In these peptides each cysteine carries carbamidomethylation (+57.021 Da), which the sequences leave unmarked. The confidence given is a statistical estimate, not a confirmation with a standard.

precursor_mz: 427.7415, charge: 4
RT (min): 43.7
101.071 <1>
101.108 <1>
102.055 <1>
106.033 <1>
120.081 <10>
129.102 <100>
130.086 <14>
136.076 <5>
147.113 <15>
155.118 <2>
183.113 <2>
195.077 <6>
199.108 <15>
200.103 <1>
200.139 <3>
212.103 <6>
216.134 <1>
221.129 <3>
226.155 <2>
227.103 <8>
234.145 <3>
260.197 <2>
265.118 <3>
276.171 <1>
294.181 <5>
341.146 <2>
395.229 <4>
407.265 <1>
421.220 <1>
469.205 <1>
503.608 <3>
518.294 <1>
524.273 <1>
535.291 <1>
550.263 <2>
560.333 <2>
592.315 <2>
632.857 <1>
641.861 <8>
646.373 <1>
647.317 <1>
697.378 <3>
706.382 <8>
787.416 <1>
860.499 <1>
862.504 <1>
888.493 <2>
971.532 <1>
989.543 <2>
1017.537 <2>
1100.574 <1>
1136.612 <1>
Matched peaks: 129.10 [y1-H2O]; 147.11 [y1]; 130.09 [y1-NH3]; 120.08 [Imm-F]; 641.86 [y10++]; 706.38 [y11++]; 294.18 [y2]; 136.08 [Imm-Y]; 395.23 [y3]; 503.61 [y12+++]; 200.14 [b2]; 697.38 [y11-H2O++]; 183.11 [b2-NH3]; 550.26 [int. EYTR]; 560.33 [y9++]; 862.50 [y7]; 632.86 [y10-H2O++]; 101.11 [Imm-K]; 421.22 [int. YTR]; 524.27 [y4]; 276.17 [y2-H2O]; 647.32 [int. PEYTR]; 102.06 [Imm-E]
Putative peptide: AKPEYTRPKLETFK
How sure: very high
Calculated monoisotopic mass: 1706.9356 Da
Mass error: +0.8 ppm
Explained intensity: 72%
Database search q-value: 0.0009
Taxon: Mus musculus

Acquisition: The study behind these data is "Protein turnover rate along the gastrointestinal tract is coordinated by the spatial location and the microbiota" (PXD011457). The analysed material came from Mus musculus. Conditions of this sample: fraction: SAX fraction pH 11. The digest was prepared with trypsin. Fragmentation: HCD.